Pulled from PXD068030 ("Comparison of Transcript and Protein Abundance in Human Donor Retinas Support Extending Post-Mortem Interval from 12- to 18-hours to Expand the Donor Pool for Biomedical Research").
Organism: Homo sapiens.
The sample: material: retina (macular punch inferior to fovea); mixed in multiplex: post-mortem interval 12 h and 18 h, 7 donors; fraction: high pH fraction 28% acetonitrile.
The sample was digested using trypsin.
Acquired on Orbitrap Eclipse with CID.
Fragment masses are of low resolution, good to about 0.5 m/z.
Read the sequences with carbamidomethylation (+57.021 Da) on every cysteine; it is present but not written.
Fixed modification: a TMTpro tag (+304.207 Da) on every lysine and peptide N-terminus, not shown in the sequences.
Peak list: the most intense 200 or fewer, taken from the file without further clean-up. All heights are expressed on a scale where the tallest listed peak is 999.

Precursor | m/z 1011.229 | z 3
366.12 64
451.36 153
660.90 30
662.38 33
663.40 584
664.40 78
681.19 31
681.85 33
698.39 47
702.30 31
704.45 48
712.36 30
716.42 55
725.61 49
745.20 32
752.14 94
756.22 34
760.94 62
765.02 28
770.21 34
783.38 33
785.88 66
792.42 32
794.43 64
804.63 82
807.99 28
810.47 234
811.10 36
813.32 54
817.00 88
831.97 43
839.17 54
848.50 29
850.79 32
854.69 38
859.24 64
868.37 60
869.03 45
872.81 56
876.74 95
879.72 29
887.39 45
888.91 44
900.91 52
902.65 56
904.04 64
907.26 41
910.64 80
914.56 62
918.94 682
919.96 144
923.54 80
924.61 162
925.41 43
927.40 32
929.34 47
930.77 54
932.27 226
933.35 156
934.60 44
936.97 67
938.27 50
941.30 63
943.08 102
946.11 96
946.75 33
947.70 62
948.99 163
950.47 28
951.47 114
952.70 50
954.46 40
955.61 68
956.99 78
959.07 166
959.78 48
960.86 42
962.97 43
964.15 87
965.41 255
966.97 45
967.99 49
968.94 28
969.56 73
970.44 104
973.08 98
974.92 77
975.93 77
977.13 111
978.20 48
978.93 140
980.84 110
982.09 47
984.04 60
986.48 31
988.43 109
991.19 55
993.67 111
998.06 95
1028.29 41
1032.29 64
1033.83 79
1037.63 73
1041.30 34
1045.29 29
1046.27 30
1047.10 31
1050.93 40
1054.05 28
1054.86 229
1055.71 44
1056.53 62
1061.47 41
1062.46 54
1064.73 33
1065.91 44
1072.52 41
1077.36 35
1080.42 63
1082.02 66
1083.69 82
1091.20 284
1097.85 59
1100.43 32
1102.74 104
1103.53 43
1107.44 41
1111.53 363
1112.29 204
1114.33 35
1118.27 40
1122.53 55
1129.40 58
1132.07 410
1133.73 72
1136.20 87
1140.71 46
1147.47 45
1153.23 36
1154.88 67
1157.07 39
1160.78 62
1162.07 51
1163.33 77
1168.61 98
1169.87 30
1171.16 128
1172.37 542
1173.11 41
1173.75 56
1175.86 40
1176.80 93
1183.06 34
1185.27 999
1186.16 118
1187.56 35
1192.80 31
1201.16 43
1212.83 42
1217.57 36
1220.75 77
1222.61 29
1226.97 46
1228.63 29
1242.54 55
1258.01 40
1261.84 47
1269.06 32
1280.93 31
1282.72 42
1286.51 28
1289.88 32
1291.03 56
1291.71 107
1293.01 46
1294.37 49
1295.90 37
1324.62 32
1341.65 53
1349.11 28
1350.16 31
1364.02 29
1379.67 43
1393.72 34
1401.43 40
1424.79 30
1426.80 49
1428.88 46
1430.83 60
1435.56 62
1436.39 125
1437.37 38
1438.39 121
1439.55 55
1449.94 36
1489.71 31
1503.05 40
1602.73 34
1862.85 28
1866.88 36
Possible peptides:
1. GKPELQTSASQQMLNFPDK | 99%
Mods: only the fixed ones
Chemical formula: C115[13C]21H222N28[15N]6O40S
Calculated monoisotopic mass: 3030.6630 Da
Intensity explained: 22%
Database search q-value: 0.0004
Protein: Isoform 2 of SWI/SNF complex subunit SMARCC2 (SMARCC2, Q8TAQ2-2)
Organism: Homo sapiens
Neutral mass: 3030.665 Da
Order not shown by the fragments: G1-L5, T7-S8, A9-S10, P17-D18
Annotated peaks:
m/z 451.36: y(1)
m/z 663.40: y(3)
m/z 664.40: y(3) 13C
m/z 752.14: b(9)-18^2
m/z 804.63: b(10)^2
m/z 810.47: y(4)
m/z 923.54: b(12)-18^2
m/z 924.61: y(5)
m/z 1037.63: y(6)
m/z 1054.86: b(14)^2
m/z 1102.74: b(15)-18^2
m/z 1111.53: b(15)^2
m/z 1133.73: b(5)
m/z 1168.61: y(7)
m/z 1185.27: b(16)^2
m/z 1261.84: b(6)
m/z 1424.79: y(9)
m/z 1449.94: b(8)